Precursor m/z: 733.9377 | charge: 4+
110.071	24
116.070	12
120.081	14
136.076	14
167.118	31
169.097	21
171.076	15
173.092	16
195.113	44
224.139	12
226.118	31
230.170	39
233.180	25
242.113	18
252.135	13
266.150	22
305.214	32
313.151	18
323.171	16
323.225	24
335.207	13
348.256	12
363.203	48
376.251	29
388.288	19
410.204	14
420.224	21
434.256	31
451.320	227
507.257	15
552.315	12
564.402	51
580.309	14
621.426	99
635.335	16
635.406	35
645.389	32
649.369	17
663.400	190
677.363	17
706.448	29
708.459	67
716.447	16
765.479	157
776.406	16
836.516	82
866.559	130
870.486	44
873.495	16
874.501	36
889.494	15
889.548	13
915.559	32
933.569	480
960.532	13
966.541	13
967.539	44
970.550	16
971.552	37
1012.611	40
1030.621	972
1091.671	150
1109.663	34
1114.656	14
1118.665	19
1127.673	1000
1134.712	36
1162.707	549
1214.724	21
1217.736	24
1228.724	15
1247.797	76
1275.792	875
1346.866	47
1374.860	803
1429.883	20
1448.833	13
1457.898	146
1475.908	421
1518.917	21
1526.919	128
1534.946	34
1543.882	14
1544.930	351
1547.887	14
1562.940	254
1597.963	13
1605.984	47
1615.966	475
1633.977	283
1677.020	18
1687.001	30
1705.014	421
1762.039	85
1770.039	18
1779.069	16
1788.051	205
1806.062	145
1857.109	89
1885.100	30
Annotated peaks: internal PP-CO (167.118), internal PA (169.097), internal AT (173.092), internal PP (195.113), internal PQ (226.118), internal PPA (266.150), whole tag (305.214), internal PAGS (313.151), internal PPAG (323.171), internal PPPA (363.203), internal PPAGS (410.204), internal PPPAG (420.224), b1 (434.256), y1 (451.320), internal PPPAGS (507.257), y2 (564.402), y3 (621.426), y4 (708.459), y5 (765.479), y6 (836.516), b2 (866.559), y7-H2O (915.559), y7 (933.569), y8-H2O (1012.611), y8 (1030.621), b4 (1091.671), y9-H2O (1109.663), y9 (1127.673), a5 (1134.712), b5 (1162.707), y10 (1228.724), a6 (1247.797), b6 (1275.792), a7 (1346.866), b7 (1374.860), b8-H2O (1457.898), b8 (1475.908), a9 (1534.946), b9-H2O (1544.930), b9 (1562.940), a10 (1605.984), b10-H2O (1615.966), b10 (1633.977), a11 (1677.020), b11-H2O (1687.001), b11 (1705.014), b12-H2O (1788.051), b12 (1806.062), b13-H2O (1885.100)
Top candidate: (+304.21)-EK(+304.21)PQALVTSAATPPPAGSGIK(+304.21)
Match confidence: 0.99
Modifications: a TMTpro tag on the N-terminus, a TMTpro tag on K2 and a TMTpro tag on K21
Molecular formula: C113[13C]21H225N27[15N]6O38
Monoisotopic mass: 2931.7215 Da
Matched intensity: 86%
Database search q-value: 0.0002
Source protein: Craniofacial development protein 1 (Cfdp1, Q75UQ2)
Position in protein: 195-215
Protein's organism: Rattus norvegicus
Residues whose order the peaks leave open: P3-Q4

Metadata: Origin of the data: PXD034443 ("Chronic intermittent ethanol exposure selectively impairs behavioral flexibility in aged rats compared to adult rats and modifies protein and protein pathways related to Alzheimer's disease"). The sample analysed here came from Rattus norvegicus. Experimental condition: material: hippocampus; time: aged (70 weeks old at start); tmt mix: ethanol gavage and water gavage rats; fraction: 11. Cleaved with trypsin. Instrument for these spectra: Q Exactive HF.